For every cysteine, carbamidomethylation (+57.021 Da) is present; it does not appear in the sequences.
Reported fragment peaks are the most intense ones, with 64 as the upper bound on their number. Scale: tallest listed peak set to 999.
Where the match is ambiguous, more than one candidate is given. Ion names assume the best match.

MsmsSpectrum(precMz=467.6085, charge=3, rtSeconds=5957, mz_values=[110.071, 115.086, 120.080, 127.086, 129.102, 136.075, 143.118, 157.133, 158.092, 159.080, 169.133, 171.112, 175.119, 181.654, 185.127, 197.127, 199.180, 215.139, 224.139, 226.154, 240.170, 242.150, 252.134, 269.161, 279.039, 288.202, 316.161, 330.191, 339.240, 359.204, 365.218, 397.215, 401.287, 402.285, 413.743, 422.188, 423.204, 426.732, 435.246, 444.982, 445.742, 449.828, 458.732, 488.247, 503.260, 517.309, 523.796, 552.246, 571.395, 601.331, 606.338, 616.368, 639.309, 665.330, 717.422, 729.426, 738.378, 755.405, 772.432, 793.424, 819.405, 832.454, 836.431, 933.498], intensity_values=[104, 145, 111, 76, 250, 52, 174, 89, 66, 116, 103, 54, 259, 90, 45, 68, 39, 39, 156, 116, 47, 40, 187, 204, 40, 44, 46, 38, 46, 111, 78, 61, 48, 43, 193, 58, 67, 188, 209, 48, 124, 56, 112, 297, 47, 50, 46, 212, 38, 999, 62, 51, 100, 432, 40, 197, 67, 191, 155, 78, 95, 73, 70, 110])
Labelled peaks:
ion	m/z
y1 +R	175.12
y3 +KV	402.29
y4 +D	517.31
y6 +TV	717.42
y7 +D	832.45
y8 +T	933.50
y9^2+ +L	523.80
b2 +GL	171.11
b3 +A	242.15
y1-NH3	158.09
b3-H2O	224.14
a2	143.12
Best match: GLALLTDTVDKVR - high, 99%
PTMs: none
Share of listed intensity explained: 15%
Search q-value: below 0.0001
Protein: Uncharacterized protein Rv1708 (Rv1708, P9WLT1)
Protein positions: 220-232
Taxon: Mycobacterium tuberculosis
Order not fixed by the main ion series: G1-L2, T8-V9, K11-V12

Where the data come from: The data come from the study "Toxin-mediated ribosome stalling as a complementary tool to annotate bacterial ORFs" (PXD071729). The sample was taken from Mycobacterium tuberculosis H37Rv. Digestion protease: trypsin. Recorded on Orbitrap Eclipse.